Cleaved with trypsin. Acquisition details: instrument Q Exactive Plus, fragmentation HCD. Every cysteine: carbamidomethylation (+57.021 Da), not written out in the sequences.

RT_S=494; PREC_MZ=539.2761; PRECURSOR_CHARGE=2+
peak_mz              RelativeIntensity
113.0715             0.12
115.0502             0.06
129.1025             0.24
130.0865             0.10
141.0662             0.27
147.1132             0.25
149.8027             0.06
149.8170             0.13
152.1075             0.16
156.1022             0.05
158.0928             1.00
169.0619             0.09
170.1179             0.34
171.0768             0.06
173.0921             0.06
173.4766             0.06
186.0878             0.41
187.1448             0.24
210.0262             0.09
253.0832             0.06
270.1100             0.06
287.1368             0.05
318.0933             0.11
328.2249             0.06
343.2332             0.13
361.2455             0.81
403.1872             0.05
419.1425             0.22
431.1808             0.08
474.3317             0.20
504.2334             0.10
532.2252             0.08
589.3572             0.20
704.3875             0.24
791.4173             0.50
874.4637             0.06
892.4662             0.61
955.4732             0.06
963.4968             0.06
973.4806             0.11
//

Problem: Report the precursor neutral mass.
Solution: Subtract 1.00728 from the m/z and multiply the result by 2: 1076.538 Da.

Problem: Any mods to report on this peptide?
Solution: Yes, it bears hydroxyisobutyrylation on K8.

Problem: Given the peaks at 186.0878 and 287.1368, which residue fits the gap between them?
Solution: Taking the difference yields 101.0490, in agreement with threonine (T), residue mass 101.0477.

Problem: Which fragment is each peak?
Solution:
- a2, 158.0928
- y2, 361.2455
- y7, 892.4662
- y6, 791.4173
- b2, 186.0878
- y1, 147.1132
- y1-H2O, 129.1025
- y5, 704.3875
- internal TSDD, 419.1425
- y3, 474.3317
- y4, 589.3572
- y2-H2O, 343.2332
- internal SDD, 318.0933
- y1-NH3, 130.0865
- b2-NH3, 169.0619
- internal SDDI, 431.1808
- y8, 963.4968
- b3-NH3, 270.1100
- internal IK(+86.04), 328.2249
- internal AT, 173.0921
- b3, 287.1368

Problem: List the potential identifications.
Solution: NATSDDIK(+86.04)K
ID confidence: very likely

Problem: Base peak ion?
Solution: At m/z 158.0928 the ion is a2, which denotes the first 2 residues (NA), charge 1+, minus CO.